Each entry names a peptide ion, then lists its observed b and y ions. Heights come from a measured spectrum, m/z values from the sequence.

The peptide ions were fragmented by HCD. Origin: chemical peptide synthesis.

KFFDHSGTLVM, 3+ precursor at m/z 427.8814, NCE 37
150.058 [100] "y1+"
249.127 [4] "y2+"
276.171 [4] "b2+"
338.166 [7] "b5++"
381.682 [7] "b6++"
410.193 [8] "b7++"
430.203 [4] "y8++"
460.717 [7] "b8++"
538.266 [9] "b4+"
675.325 [11] "b5+"
920.426 [14] "b8+"
1033.510 [5] "b9+"

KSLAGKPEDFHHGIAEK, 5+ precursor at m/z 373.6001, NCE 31
147.113 [99] "y1+"
174.100 [3] "y3++"
216.134 [30] "b2+"
259.153 [6] "y5++"
276.155 [29] "y2+"
313.500 [17] "y8+++"
327.682 [25] "y6++"
329.218 [30] "b3+"
347.193 [72] "y3+"
396.212 [32] "y7++"
427.207 [26] "y11+++"
457.277 [7] "b5+"
460.277 [13] "y4+"
468.905 [6] "b13+++"
469.746 [11] "y8++"
512.592 [11] "y14+++"
517.298 [47] "y5+"
527.259 [18] "y9++"
591.781 [22] "y10++"
605.814 [12] "b11++"
640.307 [100] "y11++"
654.357 [54] "y6+"
791.416 [8] "y7+"
938.484 [7] "y8+"
1053.511 [13] "y9+"

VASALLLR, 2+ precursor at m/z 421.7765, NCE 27
171.113 [33] "b2+"
175.119 [5] "y1+"
257.689 [2] "y4++"
258.145 [4] "b3+"
288.203 [5] "y2+"
329.182 [1] "b4+"
336.724 [1] "y6++"
372.242 [1] "y7++"
401.287 [15] "y3+"
442.266 [1] "b5+"
514.371 [23] "y4+"
585.408 [15] "y5+"
672.440 [100] "y6+"
743.477 [38] "y7+"

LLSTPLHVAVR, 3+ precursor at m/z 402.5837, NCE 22
175.119 [5] "y1+"
227.175 [20] "b2+"
274.187 [1] "y2+"
291.180 [8] "y5++"
314.207 [1] "b3+"
345.224 [4] "y3+"
347.722 [1] "y6++"
396.248 [96] "y7++"
444.293 [7] "y4+"
446.772 [13] "y8++"
466.782 [1] "b9++"
490.288 [100] "y9++"
512.308 [1] "b5+"
581.352 [11] "y5+"
694.436 [3] "y6+"
791.489 [18] "y7+"
892.536 [1] "y8+"
979.568 [1] "y9+"

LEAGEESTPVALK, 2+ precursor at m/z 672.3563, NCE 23
147.113 [14] "y1+"
243.134 [100] "b2+"
260.197 [10] "y2+"
314.171 [28] "b3+"
331.234 [14] "y3+"
371.193 [8] "b4+"
500.235 [11] "b5+"
515.774 [2] "y10++"
527.355 [26] "y5+"
551.293 [26] "y11++"
615.814 [9] "y12++"
628.403 [11] "y6+"
629.278 [9] "b6+"
715.435 [29] "y7+"
716.310 [3] "b7+"
817.357 [4] "b8+"
844.477 [29] "y8+"
973.520 [9] "y9+"
1030.542 [25] "y10+"
1084.516 [2] "b11+"
1101.579 [50] "y11+"
1230.621 [3] "y12+"

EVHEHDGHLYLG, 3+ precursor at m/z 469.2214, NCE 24
189.123 [42] "y2+"
248.114 [9] "b4++"
471.197 [48] "b8++"
495.220 [9] "b4+"
527.739 [100] "b9++"
609.270 [95] "b10++"
638.807 [8] "y11++"
665.812 [9] "b11++"
941.386 [5] "b8+"